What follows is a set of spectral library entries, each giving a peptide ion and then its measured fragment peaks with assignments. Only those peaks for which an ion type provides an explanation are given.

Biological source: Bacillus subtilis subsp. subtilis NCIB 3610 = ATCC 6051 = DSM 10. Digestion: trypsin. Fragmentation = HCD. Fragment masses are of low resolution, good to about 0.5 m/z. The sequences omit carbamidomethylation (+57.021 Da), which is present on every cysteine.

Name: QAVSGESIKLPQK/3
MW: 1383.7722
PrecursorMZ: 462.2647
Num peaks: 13
299.1 10 b3
369.1 10 b4-NH3
372.2 43 y3
373.1 14 y3+i
407.3 18 y7²⁺
450.8 16 b9²⁺
456.6 100 precursor-H2O³⁺
485.2 14 y4
500.3 27 y9²⁺
507.2 74 b10²⁺
544.0 89 y10²⁺
613.2 17 y5
813.4 11 y7
Confidence: near certain, 99%

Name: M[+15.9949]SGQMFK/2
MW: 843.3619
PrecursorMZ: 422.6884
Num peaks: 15
207.1 27 a2
235.1 24 b2
276.2 36 y2-H2O
292.1 12 b3
294.2 100 y2
349.2 16 y6²⁺
403.1 11 b4-NH3
420.1 16 b4
425.1 64 y3
426.1 15 y3+i
534.1 12 b5-NH3
553.3 14 y4
610.2 71 y5
611.3 14 y5+i
697.2 65 y6
Confidence: near certain, 99%

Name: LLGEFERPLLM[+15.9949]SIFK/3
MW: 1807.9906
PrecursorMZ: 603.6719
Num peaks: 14
227.2 12 b2
276.1 2 y2-H2O
284.2 3 b3
294.2 14 y2
407.1 3 y3
494.3 3 y4
560.9 3 y9²⁺
625.6 2 y10²⁺
699.0 10 y11²⁺
763.4 4 y12²⁺
782.9 4 y13-H2O²⁺
792.1 100 y13²⁺
848.6 26 y14²⁺
942.5 2 b8
Confidence: near certain, 99%

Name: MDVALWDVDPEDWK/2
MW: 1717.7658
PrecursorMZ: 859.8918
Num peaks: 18
219.0 13 a2
247.1 72 b2
315.2 12 y2-H2O
318.1 20 a3
333.2 43 y2
346.2 77 b3
389.1 11 a4
399.3 26 b4-H2O
417.1 40 b4
418.1 16 b4+i
431.1 24 y3-NH3
448.2 21 y3
530.1 11 b5
674.2 100 y5
789.2 17 y6
888.3 15 y7
1003.4 22 y8
1189.5 41 y9
Confidence: near certain, 99%

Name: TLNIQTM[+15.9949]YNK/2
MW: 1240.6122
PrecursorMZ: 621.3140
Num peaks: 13
215.2 100 b2
261.1 37 y2
329.2 69 b3
406.2 23 y3-H2O
424.1 38 y3
571.1 27 y4
672.1 40 y5
782.3 19 y6-H2O
800.3 47 y6
913.6 50 y7
963.5 71 b8-H2O
1027.4 64 y8
1028.5 38 y8+i
Confidence: near certain, 99%

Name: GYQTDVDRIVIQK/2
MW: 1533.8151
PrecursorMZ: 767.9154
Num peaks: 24
203.1 16 b2-H2O
221.2 37 b2
257.1 73 y2-H2O
275.2 55 y2
349.2 41 b3
388.3 44 y3
450.1 19 b4
487.2 22 y4
631.0 17 b11²⁺
657.9 16 y11²⁺
695.0 18 b12²⁺
756.3 32 y6
759.2 44 precursor-H2O²⁺
935.4 28 b8
936.4 18 b8+i
970.5 27 y8
1048.3 29 b9
1085.5 37 y9
1086.6 20 y9+i
1147.6 90 b10
1148.5 36 b10+i
1169.6 23 y10-NH3
1186.7 100 y10
1187.8 33 y10+i
Confidence: near certain, 99%